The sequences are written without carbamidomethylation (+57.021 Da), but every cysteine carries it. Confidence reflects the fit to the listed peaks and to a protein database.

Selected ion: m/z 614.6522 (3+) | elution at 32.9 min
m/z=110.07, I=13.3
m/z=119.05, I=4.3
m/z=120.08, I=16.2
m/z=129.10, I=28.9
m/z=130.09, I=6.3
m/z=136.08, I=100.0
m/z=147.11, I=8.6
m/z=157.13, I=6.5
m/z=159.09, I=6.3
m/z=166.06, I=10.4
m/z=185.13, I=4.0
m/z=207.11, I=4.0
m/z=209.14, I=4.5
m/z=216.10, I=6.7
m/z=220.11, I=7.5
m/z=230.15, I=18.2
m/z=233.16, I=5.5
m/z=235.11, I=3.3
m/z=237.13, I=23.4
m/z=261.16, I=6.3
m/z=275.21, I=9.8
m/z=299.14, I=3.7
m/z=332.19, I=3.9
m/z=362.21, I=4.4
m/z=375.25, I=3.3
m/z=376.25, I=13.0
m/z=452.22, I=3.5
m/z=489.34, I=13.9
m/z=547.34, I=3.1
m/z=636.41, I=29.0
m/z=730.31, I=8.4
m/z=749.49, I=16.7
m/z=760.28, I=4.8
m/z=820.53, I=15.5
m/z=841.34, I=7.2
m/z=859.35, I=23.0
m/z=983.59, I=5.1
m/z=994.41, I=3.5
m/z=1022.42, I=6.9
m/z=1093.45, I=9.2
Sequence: VHTNYDEYAIFLTKK (confidence 99%)
Mods: none | Formula: C86H128N20O25 | Share of listed intensity explained: 92% | Protein: Protein AMBP (AMBP, P02760) | Protein positions: 123-137 | Species: Homo sapiens | Measured neutral mass: 1840.935 Da
Labelled peaks:
m/z=110.07, I=13.3 (immonium H)
m/z=119.05, I=4.3 (?)
m/z=120.08, I=16.2 (immonium F)
m/z=129.10, I=28.9 (y1-H2O)
m/z=130.09, I=6.3 (y1-NH3)
m/z=136.08, I=100.0 (immonium Y)
m/z=147.11, I=8.6 (y1)
m/z=157.13, I=6.5 (int. AI-CO)
m/z=159.09, I=6.3 (?)
m/z=166.06, I=10.4 (?)
m/z=185.13, I=4.0 (int. AI)
m/z=207.11, I=4.0 (int. YA-CO)
m/z=209.14, I=4.5 (a2)
m/z=216.10, I=6.7 (int. TN)
m/z=220.11, I=7.5 (?)
m/z=230.15, I=18.2 (int. TK)
m/z=233.16, I=5.5 (int. IF-CO)
m/z=235.11, I=3.3 (int. YA)
m/z=237.13, I=23.4 (b2)
m/z=261.16, I=6.3 (int. IF)
m/z=275.21, I=9.8 (y2)
m/z=299.14, I=3.7 (b5-H2O^2+)
m/z=332.19, I=3.9 (int. AIF)
m/z=362.21, I=4.4 (int. FLT)
m/z=375.25, I=3.3 (y6^2+)
m/z=376.25, I=13.0 (y3)
m/z=452.22, I=3.5 (b4)
m/z=489.34, I=13.9 (y4)
m/z=547.34, I=3.1 (?)
m/z=636.41, I=29.0 (y5)
m/z=730.31, I=8.4 (b6)
m/z=749.49, I=16.7 (y6)
m/z=760.28, I=4.8 (?)
m/z=820.53, I=15.5 (y7)
m/z=841.34, I=7.2 (b7-H2O)
m/z=859.35, I=23.0 (b7)
m/z=983.59, I=5.1 (y8)
m/z=994.41, I=3.5 (?)
m/z=1022.42, I=6.9 (b8)
m/z=1093.45, I=9.2 (b9)

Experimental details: Sample: Homo sapiens. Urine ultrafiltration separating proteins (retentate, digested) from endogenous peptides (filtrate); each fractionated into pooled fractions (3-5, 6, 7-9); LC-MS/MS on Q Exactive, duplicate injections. Experimental condition: material: urine; clinical group: healthy; extract: protein fraction (ultrafiltration retentate, digested); fraction: fraction 7-9; method: LC-MS/MS, Q Exactive. The experiment used HCD for fragmentation.